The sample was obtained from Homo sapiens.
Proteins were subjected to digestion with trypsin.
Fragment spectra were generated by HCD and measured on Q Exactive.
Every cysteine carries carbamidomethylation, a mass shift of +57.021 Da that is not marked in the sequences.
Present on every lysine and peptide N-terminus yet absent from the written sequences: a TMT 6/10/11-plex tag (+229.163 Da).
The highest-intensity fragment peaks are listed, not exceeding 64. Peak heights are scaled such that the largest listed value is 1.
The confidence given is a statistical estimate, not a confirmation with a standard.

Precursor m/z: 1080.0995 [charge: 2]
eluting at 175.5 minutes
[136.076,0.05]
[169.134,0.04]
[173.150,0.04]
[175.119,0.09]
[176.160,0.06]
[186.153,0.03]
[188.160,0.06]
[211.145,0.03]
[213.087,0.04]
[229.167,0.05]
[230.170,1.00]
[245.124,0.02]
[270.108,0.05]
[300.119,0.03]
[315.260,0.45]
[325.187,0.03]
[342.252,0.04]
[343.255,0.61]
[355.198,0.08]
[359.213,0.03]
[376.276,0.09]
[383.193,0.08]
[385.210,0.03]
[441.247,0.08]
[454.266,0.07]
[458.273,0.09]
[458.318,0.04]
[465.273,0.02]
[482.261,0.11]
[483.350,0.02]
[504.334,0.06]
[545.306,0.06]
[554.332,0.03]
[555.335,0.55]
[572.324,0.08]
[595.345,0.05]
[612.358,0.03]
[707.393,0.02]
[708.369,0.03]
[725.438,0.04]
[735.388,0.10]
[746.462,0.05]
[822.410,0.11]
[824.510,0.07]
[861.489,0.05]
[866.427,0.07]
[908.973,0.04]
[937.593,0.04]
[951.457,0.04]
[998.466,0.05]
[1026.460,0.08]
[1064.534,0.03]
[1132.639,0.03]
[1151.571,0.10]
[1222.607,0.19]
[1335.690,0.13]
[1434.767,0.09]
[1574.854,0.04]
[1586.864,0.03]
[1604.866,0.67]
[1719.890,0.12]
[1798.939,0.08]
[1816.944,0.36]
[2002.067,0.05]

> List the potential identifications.
LPN[Deamidated]GLVIASLENYSPVSR
Certainty: very high, 99%

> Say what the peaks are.
mz,ion
175.119,y1
458.273,y4
545.306,y5
708.369,y6
822.410,y7
951.457,y8
1064.534,y9
1151.571,y10
1222.607,y11
1335.690,y12
1434.767,y13
1604.866,y15
1719.890,y16
1816.944,y17
908.973,y17++
343.255,b1
555.335,b3
612.358,b4
725.438,b5
824.510,b6
937.593,b7
245.124,y2-NH3
441.247,y4-NH3
1586.864,y15-H2O
1798.939,y17-H2O
315.260,a1
213.087,internal PN[Deamidated]
270.108,internal PN[Deamidated]G
383.193,internal PN[Deamidated]GL
385.210,internal N[Deamidated]GLV
482.261,internal PN[Deamidated]GLV
595.345,internal PN[Deamidated]GLVI
136.076,imm(Y)
230.170,intact tag

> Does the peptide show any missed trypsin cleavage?
None.

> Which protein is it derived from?
Cytochrome b-c1 complex subunit 2, mitochondrial (UQCRC2, P22695), residues 43 to 60.

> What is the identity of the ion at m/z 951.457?
Assignment for m/z 951.457: y8, i.e. the last 8 residues (ENYSPVSR), charge 1+.